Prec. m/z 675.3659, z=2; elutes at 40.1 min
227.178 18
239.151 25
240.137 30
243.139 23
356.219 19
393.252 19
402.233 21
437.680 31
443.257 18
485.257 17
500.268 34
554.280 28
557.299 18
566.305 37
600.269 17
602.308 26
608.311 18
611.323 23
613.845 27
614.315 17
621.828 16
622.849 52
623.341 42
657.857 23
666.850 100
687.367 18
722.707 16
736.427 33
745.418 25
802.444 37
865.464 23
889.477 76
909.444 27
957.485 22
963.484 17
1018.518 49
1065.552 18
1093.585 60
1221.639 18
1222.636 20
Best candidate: KQLDQ[+0.9840]LTEFVK
Conf.: 0.99
Molecular formula: C61H100N14O20
Precursor error: -4.9 ppm
Bonds covered: 7 of 10
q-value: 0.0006
Precursor neutral mass: 1348.717 Da
Peaks accounted for:
- y3, 393.252
- y5, 623.341
- y6, 736.427
- y7, 865.464
- y9, 1093.585
- y10, 1221.639
- y10(2+), 611.323
- b5, 614.315
- b8, 957.485
- b10(2+), 602.308
- y8-NH3, 963.484
- b2-H2O, 239.151
- b2-NH3, 240.137
- prec-NH3(2+), 666.850
- y10+i, 1222.636

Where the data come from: The protease here was trypsin. Instrument of acquisition: timsTOF Pro.